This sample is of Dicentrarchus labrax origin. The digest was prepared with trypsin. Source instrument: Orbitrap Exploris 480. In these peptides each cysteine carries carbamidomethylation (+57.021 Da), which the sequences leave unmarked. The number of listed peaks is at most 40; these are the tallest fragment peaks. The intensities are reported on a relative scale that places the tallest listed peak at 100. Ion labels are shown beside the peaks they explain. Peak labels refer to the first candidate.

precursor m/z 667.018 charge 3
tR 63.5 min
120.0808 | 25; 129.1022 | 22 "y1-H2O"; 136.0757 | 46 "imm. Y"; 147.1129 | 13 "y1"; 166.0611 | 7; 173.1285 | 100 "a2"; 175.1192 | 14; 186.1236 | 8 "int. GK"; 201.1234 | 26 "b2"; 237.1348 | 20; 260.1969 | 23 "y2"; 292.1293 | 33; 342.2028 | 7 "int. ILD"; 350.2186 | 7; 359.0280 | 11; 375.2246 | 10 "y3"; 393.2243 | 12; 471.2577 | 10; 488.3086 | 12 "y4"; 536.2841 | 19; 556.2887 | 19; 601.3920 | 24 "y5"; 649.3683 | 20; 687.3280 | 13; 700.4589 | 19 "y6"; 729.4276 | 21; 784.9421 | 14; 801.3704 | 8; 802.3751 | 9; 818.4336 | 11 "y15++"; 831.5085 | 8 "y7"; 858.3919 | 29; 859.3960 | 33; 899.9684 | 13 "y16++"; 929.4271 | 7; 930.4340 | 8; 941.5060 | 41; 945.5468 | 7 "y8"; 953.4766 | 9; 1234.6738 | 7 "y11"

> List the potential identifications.
SLYSGKESTTNMVILDIK (confidence 99%)
Further peaks fit a co-eluting peptide: VHLDAITSDNAGNMYAFR/3 at m/z 665.65, with y1 175.1192, b2 237.1348, b3 350.2186, y3 393.2243, b5 536.2841, y4 556.2887, b6 649.3683, y5 687.3280, y6 801.3704, y7 858.3919, y8 929.4271